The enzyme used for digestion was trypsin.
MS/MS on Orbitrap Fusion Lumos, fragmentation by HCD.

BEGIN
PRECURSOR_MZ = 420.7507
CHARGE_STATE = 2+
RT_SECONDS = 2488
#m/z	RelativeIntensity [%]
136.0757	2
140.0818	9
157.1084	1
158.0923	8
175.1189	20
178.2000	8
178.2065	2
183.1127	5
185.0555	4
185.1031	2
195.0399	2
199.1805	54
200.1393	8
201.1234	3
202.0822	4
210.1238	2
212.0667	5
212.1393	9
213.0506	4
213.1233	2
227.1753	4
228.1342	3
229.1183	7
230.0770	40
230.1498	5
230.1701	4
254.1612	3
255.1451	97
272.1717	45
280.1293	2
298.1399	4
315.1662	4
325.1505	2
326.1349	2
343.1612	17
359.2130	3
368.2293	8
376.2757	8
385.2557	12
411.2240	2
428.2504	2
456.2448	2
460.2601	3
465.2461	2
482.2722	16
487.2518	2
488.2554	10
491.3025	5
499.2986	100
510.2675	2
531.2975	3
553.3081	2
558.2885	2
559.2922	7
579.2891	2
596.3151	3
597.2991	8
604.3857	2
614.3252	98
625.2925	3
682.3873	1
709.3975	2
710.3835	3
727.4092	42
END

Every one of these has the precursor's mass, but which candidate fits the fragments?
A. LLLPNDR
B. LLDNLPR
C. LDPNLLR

Best fit: B

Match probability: 98%
Annotation:
| m/z | ion |
|---|---|
| 157.1084 | y1-18 |
| 158.0923 | y1-17 |
| 175.1189 | y1 |
| 199.1805 | a2 |
| 200.1393 | NL-28 internal |
| 201.1234 | LD-28 internal |
| 202.0822 | DN-28 internal |
| 227.1753 | b2 |
| 228.1342 | NL internal |
| 229.1183 | LD internal |
| 230.0770 | DN internal |
| 254.1612 | y2-18 |
| 255.1451 | y2-17 |
| 272.1717 | y2 |
| 343.1612 | LDN internal |
| 368.2293 | y3-17 |
| 385.2557 | y3 |
| 428.2504 | a4 |
| 456.2448 | b4 |
| 482.2722 | y4-17 |
| 499.2986 | y4 |
| 596.3151 | y5-18 |
| 597.2991 | y5-17 |
| 614.3252 | y5 |
| 709.3975 | y6-18 |
| 710.3835 | y6-17 |
| 727.4092 | y6 |